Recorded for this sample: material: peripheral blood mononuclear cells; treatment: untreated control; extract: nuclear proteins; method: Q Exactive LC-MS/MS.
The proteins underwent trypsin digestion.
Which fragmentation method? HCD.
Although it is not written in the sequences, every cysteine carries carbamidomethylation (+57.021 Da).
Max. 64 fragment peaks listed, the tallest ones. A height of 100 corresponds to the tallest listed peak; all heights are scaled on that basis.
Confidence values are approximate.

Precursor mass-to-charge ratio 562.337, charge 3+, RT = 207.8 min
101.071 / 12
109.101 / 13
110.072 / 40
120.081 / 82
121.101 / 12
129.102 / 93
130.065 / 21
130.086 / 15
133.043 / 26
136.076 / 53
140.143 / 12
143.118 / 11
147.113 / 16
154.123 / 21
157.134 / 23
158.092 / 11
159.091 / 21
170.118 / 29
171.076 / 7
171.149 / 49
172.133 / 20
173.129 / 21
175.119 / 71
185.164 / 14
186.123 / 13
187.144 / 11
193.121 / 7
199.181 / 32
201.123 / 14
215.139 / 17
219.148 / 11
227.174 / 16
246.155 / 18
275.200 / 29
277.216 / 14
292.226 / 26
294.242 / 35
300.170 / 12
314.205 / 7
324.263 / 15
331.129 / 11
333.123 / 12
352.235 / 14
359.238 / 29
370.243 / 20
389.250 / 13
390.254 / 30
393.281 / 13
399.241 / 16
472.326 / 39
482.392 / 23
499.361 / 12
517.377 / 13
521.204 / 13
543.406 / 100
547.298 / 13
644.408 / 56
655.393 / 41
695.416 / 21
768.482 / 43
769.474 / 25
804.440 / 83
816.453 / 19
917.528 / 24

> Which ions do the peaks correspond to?
a2 at 101.07; b3-H2O^2 at 120.08; C(cam) immonium at 133.04; y1-NH3 at 158.09; W immonium at 159.09; y1 at 175.12; y2 at 246.16; int CTA at 333.12; b4-H2O at 352.24; y3 at 359.24; b4 at 370.24; int IWV at 399.24; y4 at 472.33; y6 at 644.41; b6 at 655.39; b7 at 768.48; y7 at 804.44; y8 at 917.53

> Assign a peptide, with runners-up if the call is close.
AGKIWVLICTALLAR
Reliability: confident, 99%

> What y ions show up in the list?
y1, y2, y3, y4, y6, y7 and y8.

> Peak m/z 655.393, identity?
The peak at m/z 655.393 comes from b6, that is, the first 6 residues (AGKIWV), charge 1+.